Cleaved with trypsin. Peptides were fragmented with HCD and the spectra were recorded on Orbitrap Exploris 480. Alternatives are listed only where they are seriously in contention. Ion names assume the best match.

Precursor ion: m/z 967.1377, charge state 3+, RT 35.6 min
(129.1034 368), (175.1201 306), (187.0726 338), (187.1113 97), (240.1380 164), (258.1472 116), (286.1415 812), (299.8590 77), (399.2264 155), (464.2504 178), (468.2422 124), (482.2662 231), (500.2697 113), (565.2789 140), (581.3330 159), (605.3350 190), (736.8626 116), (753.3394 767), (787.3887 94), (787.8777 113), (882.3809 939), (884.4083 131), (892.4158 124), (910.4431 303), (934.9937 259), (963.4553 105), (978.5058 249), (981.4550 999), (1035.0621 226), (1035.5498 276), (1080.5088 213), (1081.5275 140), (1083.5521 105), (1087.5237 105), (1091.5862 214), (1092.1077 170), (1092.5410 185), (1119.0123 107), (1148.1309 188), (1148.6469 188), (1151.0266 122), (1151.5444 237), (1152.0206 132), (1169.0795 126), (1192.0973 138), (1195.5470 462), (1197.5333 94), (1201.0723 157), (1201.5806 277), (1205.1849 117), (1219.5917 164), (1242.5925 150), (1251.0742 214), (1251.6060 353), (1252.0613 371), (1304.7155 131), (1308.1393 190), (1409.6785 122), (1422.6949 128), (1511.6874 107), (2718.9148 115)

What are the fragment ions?
175.12 y1, 187.07 b2, 258.15 a3, 286.14 b3, 399.23 b4, 482.27 b5-H2O, 500.27 b5, 565.28 y4, 581.33 b6-H2O, 736.86 b14-H2O^2, 753.34 y6, 787.39 b15-H2O^2, 787.88 b15-NH3^2, 882.38 y7, 910.44 b17^2, 981.46 y8, 1080.51 y9, 1151.03 y20^2, 1195.55 y10, 1251.07 y22^2, 1409.68 y12

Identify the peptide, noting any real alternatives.
EGVITVEEAKGM(ox)ETTLDVVEGMQFDR
Reliability: confident, 99%

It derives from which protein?
Chaperonin GroEL (groL, A0A4V0YRB5, Solidesulfovibrio carbinolicus), residues 172 to 197.

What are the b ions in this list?
b2, b3, b4, b5 and b17.

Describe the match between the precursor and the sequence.
The m/z should be 967.1282 in theory, so the error is +9.9 ppm.